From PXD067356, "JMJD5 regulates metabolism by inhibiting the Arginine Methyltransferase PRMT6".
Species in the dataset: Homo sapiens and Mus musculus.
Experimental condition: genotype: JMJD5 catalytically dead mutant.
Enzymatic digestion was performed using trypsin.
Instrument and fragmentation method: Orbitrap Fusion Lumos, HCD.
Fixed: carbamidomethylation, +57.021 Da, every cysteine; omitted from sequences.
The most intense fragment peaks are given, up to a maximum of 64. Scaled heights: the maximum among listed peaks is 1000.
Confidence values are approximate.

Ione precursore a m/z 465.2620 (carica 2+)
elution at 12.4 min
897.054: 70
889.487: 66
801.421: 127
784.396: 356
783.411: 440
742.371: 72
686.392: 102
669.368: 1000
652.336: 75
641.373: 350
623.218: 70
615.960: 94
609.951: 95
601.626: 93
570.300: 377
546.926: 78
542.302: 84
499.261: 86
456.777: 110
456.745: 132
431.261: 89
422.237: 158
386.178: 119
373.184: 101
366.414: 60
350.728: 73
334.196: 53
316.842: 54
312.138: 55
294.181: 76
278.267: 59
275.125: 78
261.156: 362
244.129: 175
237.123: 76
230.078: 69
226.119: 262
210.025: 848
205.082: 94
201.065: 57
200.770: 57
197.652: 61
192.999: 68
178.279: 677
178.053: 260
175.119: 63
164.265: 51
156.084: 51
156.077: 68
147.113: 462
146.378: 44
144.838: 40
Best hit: NDRLAVNK, probability 0.99
Elemental formula: C38H68N14O13; Calculated monoisotopic mass: 928.5090 Da; Intensity explained: 45%; Backbone bonds with an ion: 6 of 7; Protein: Coatomer subunit gamma-1 (COPG1, Q9Y678); Residues: 206-213; Species: Homo sapiens; Measured neutral mass: 928.509 Da
Peaks accounted for: b6 (669.368), y1 (147.113), b7 (783.411), b5 (570.300), y2 (261.156), a6 (641.373), y2-NH3 (244.129), parent-NH3++ (456.745), b3 (386.178), y4 (431.261), b4 (499.261), a5 (542.302), b6-NH3 (652.336), y6++ (350.728), b2 (230.078)